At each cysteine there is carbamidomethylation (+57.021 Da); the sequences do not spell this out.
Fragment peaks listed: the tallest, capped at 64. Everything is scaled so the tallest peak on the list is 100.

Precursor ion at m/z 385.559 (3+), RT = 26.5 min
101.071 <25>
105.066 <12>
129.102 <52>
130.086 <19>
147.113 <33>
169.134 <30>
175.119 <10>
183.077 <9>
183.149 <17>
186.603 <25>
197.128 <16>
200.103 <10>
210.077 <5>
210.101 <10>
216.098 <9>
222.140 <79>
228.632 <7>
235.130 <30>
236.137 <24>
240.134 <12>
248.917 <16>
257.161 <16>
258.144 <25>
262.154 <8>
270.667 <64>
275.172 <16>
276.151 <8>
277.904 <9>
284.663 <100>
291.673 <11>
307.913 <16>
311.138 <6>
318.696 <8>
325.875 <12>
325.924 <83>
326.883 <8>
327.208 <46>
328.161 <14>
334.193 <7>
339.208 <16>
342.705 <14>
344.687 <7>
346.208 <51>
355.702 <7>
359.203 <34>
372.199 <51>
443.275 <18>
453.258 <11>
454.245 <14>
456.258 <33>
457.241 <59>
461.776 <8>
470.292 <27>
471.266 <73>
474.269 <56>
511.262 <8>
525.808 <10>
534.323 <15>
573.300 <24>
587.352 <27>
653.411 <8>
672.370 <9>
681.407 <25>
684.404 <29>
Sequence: SQRVPLQAQK
ID confidence: secure, 99%
Modified residues: none; Theoretical neutral mass: 1153.6568 Da; Share of listed intensity explained: 62%; Bond coverage: 9 of 9; Measured neutral mass: 1153.655 Da; Residues whose order the peaks leave open: none
Marked peaks: b(5)^2 284.663 | b(4) 471.266 | y(4)-NH3 457.241 | y(4) 474.269 | y(1)-H2O 129.102 | b(3) 372.199 | y(3) 346.208 | y(1) 147.113 | y(4)-H2O 456.258 | internal VP-CO 169.134 | y(6) 684.404 | y(8)^2 470.292 | y(5) 587.352 | imm(Q) 101.071 | b(6) 681.407 | y(2)-NH3 258.144 | b(3)^2 186.603 | b(4)^2 236.137 | y(1)-NH3 130.086 | a(4) 443.275 | internal VP 197.128 | y(2)-H2O 257.161 | y(2) 275.172 | y(9)^2 534.323 | b(4)-NH3 454.245 | internal QAQ 328.161 | y(6)^2 342.705 | b(4)-H2O 453.258 | internal QA 200.103 | y(9)-NH3^2 525.808 | b(2) 216.098 | b(5)-NH3^2 276.151 | y(8)-NH3^2 461.776 | a(6) 653.411 | y(6)-NH3^2 334.193

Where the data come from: In terms of species, the sample is from Homo sapiens. Method used for fragmentation: HCD.